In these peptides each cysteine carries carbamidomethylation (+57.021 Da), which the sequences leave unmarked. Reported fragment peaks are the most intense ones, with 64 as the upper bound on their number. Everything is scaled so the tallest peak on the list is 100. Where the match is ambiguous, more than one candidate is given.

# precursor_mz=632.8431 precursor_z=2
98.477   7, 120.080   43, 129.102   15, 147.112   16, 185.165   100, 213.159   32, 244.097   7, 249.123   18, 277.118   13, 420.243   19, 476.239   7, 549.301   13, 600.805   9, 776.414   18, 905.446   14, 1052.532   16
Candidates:
1. LVFENLESSVK (high)
Modified residues: none; Molecular formula: C57H93N13O19; Theoretical neutral mass: 1263.6711 Da; Intensity explained: 88%; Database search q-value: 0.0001; Species: Streptococcus pneumoniae; Residues whose order the peaks leave open: L1-V2, N5-E7, S8-V10
Fragment annotation: F immonium (120.080); y1-H2O (129.102); y1 (147.112); a2 (185.165); b2 (213.159); internal FE-CO (249.123); internal FE (277.118); y4 (420.243); y7 (776.414); y8 (905.446); y9 (1052.532)

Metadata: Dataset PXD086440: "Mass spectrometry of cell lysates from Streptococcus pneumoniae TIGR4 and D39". The study's record names Streptococcus pneumoniae TIGR4 and Streptococcus pneumoniae D39. Recorded for this sample: strain: TIGR4; genotype: wild type; material: cell lysate; extract: size-exclusion fractions 4-5, >10 kDa, SDS-PAGE band. Peptides were generated by digestion with trypsin. Spectra from Q Exactive HF.